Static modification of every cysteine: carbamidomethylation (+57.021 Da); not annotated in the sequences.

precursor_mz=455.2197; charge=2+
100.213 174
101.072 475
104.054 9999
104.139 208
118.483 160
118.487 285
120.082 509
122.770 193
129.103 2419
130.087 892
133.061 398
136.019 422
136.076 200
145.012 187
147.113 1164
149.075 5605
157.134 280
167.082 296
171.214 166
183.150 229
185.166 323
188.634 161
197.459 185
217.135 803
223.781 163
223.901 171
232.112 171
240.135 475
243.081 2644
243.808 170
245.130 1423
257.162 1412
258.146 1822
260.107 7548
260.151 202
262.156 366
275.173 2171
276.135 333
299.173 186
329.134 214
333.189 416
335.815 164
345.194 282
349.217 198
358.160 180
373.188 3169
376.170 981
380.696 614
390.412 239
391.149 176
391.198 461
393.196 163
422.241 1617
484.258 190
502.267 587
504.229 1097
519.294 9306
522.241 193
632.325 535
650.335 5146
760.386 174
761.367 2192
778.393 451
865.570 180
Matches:
1) MQMPFQK: 99%
Mods: none; Molecular formula: C40H64N10O10S2; Calculated mass: 908.4248 Da; Explained intensity: 79%; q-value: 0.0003; Taxon: Mus musculus; Neutral mass: 908.425 Da
Assignments: imm Q 101.072, imm M 104.054, imm F 120.082, y(1)-H2O 129.103, y(1)-NH3 130.087, y(1) 147.113, int PF-CO 217.135, a(2) 232.112, b(2)-NH3 243.081, int PF 245.130, y(2)-H2O 257.162, y(2)-NH3 258.146, b(2) 260.107, y(4)^2 260.151, y(2) 275.173, int FQ 276.135, int PFQ 373.188, int MPF 376.170, b(3) 391.149, y(3) 422.241, y(4)-NH3 502.267, int QMPF 504.229, y(4) 519.294, y(5) 650.335, y(6)-NH3 761.367, y(6) 778.393

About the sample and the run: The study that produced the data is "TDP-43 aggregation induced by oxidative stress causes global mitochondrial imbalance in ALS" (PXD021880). The sample originates from Mus musculus. Cleavage enzyme: trypsin. Source instrument: Q Exactive HF. Fragment peaks have been charge-reduced to 1+ wherever their charge could be determined.